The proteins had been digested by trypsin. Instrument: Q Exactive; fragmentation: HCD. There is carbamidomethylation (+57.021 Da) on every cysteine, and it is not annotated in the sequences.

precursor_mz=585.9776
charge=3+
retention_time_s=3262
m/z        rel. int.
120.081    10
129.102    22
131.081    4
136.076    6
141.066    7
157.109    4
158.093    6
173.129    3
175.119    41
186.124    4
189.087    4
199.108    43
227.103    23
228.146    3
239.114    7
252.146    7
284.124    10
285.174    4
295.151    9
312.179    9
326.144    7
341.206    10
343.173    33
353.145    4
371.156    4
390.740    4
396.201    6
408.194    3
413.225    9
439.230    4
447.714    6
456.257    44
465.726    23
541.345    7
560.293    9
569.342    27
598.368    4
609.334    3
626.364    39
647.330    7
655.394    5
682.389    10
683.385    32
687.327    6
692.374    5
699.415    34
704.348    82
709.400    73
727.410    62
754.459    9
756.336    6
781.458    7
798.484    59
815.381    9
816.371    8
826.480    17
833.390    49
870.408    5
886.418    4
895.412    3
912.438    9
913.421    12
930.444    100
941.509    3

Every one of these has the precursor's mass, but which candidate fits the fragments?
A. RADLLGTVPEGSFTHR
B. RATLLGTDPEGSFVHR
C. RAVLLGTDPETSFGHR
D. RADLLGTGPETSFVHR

The peptide is RADLLGTVPEGSFTHR (A). Matched b and y ions by option: 17 for A, 3 for B, 8 for C and 9 for D.

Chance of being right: 0.99
Peaks accounted for: y1 175.12, y2 312.18, y3 413.23, y4 560.29, y5 647.33, y6 704.35, y7 833.39, y8 930.44, y8++ 465.73, b2 228.15, b3 343.17, b4 456.26, b5 569.34, b5++ 285.17, b6 626.36, b7 727.41, b8 826.48, y1-H2O 157.11, y1-NH3 158.09, y2-NH3 295.15, y3-NH3 396.20, y6-NH3 687.33, y7-H2O 815.38, y7-NH3 816.37, y7-H2O++ 408.19, y8-H2O 912.44, y8-NH3 913.42, b3-NH3 326.14, b4-NH3 439.23, b6-NH3 609.33, b7-H2O 709.40, a5 541.35, a6 598.37, a7 699.42, a8 798.48, internal PE-CO 199.11, internal PE 227.10, internal TH 239.11, internal PEG 284.12, internal PEGS 371.16, Imm-F 120.08